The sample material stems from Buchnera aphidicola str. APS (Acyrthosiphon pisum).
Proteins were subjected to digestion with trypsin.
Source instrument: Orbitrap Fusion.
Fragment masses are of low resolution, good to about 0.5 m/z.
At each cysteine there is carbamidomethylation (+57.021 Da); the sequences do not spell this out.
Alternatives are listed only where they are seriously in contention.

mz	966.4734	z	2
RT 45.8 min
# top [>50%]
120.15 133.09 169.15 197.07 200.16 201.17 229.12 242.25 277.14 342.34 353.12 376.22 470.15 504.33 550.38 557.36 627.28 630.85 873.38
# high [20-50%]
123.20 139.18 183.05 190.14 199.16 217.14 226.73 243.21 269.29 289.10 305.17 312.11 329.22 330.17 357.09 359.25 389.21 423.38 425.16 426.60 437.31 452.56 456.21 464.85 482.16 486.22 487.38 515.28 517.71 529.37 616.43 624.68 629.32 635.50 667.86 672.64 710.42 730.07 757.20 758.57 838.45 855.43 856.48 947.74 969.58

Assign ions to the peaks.
m/z 133.09: y1
m/z 190.14: y2
m/z 277.14: y3
m/z 376.22: y4
m/z 504.33: y5
m/z 229.12: b2
m/z 342.34: b3
m/z 873.38: b8
m/z 855.43: b8-H2O

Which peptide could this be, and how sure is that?
* NNIQCGSVLLSEIQVSGN	highly likely, 90%

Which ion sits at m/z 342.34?
mz=342.34; ion=b3; description=the first 3 residues (NNI), charge 1+

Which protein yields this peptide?
Metalloprotease PmbA homolog (pmbA, P57191), residues 429 to 446.